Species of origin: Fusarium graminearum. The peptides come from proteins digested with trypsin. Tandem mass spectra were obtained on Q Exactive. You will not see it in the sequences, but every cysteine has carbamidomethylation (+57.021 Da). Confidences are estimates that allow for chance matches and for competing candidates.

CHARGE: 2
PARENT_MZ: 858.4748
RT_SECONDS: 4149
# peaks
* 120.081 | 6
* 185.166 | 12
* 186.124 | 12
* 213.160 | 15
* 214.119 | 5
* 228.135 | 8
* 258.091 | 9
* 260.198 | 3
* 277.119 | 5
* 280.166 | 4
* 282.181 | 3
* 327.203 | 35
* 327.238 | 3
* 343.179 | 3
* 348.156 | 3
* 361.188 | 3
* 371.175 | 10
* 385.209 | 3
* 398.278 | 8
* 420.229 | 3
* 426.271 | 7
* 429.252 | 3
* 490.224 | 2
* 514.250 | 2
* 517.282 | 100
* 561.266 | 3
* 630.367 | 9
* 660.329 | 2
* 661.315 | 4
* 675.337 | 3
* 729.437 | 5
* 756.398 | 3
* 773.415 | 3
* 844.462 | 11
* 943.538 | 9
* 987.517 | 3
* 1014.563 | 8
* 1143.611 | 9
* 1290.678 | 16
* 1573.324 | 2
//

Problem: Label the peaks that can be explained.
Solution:
y4: 517.28
b3: 327.20
y11: 1290.68
b2: 213.16
a2: 185.17
int(NV-CO): 186.12
y7: 844.46
int(IPC): 371.18
y5: 630.37
int(PC): 258.09
y8: 943.54
y10: 1143.61
y9: 1014.56
int(LN): 228.14
a4: 398.28
b4: 426.27
Imm-F: 120.08
int(FE): 277.12
y6: 729.44
int(NV): 214.12
int(AVDV): 385.21
int(FEA): 348.16
y2: 260.20
int(NVF): 361.19
y3: 420.23
b9: 987.52
b7-NH3: 756.40
b7: 773.42

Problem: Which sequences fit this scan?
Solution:
#1 VLNVFEAVDVIPCIK 0.99

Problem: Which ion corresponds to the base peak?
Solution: m/z 517.282 = y4; the last 4 residues (PCIK), charge 1+.